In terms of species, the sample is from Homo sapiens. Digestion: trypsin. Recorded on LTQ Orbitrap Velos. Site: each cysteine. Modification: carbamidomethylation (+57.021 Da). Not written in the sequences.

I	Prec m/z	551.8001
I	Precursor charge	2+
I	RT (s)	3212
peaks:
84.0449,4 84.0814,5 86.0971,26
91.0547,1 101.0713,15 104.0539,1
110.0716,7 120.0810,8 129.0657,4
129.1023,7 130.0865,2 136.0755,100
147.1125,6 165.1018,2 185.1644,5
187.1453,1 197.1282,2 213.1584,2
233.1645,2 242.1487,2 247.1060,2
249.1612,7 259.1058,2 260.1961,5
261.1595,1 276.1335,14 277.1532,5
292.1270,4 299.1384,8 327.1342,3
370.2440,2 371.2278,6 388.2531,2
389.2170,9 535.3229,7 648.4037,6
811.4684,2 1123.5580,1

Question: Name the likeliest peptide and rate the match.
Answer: YQYFLQIK, 98%

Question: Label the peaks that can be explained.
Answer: 84.0449 (imm. Q-17), 84.0814 (imm. K-17), 86.0971 (imm. L/I), 101.0713 (imm. Q), 120.0810 (imm. F), 129.1023 (y1-18), 130.0865 (y1-17), 136.0755 (imm. Y), 147.1125 (y1), 233.1645 (int(FL-28)), 242.1487 (int(LQ)), 260.1961 (y2), 261.1595 (int(FL)), 292.1270 (b2), 370.2440 (y3-18), 371.2278 (y3-17), 388.2531 (y3), 389.2170 (int(FLQ)), 648.4037 (y5), 811.4684 (y6)

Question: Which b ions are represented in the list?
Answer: b2.

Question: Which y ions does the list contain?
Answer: y1, y2, y3, y5 and y6.